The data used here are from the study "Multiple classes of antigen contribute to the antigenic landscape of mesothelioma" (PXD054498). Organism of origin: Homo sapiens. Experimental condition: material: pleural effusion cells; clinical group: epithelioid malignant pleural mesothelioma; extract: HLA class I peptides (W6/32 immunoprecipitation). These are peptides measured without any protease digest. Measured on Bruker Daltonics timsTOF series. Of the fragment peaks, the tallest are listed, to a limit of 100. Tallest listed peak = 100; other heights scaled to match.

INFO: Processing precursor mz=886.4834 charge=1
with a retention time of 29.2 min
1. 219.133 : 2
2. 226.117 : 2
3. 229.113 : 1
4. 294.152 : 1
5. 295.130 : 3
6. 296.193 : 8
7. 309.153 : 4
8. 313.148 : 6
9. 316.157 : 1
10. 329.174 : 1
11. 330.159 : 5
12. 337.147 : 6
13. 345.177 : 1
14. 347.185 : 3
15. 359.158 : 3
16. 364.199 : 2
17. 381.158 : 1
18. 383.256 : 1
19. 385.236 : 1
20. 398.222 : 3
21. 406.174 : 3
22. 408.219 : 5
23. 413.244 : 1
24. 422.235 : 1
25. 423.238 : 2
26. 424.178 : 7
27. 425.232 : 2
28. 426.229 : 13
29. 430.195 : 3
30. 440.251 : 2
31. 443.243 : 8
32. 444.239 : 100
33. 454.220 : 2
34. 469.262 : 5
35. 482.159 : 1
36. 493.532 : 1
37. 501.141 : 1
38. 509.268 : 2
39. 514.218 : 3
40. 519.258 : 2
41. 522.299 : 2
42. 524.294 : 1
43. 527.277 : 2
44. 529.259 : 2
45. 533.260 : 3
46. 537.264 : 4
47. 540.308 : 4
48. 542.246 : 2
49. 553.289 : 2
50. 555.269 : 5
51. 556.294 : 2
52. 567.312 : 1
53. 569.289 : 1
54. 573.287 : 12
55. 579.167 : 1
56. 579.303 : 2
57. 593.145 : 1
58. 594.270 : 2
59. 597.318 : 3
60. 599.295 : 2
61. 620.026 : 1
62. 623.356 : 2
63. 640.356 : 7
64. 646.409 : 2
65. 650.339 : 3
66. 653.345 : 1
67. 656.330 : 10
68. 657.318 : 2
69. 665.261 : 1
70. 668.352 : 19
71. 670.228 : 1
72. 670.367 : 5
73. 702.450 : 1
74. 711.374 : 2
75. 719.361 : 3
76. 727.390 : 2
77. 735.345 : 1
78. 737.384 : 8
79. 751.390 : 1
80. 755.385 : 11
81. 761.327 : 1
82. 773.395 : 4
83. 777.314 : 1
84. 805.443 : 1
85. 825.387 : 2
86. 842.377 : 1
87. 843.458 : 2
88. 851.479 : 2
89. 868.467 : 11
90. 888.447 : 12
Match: LTVEPGASL [favoured]; or LSIEPQTV [outside chance]
The fragments do not clearly separate these candidates.
Precursor neutral mass: 885.476 Da
Annotation, assuming the first: 219.133 y2 | 226.117 int PGA | 229.113 int VE | 313.148 int PGAS | 329.174 y4-H2O | 330.159 int TVE | 347.185 y4 | 425.232 b4-H2O | 426.229 y5-H2O | 443.243 b4 | 444.239 y5 | 522.299 b5-H2O | 540.308 b5 | 555.269 y6-H2O | 573.287 y6 | 579.303 b6-H2O | 597.318 b6 | 640.356 a7 | 650.339 b7-H2O | 668.352 b7 | 727.390 a8 | 737.384 b8-H2O | 755.385 b8 | 773.395 y8 | 868.467 parent-H2O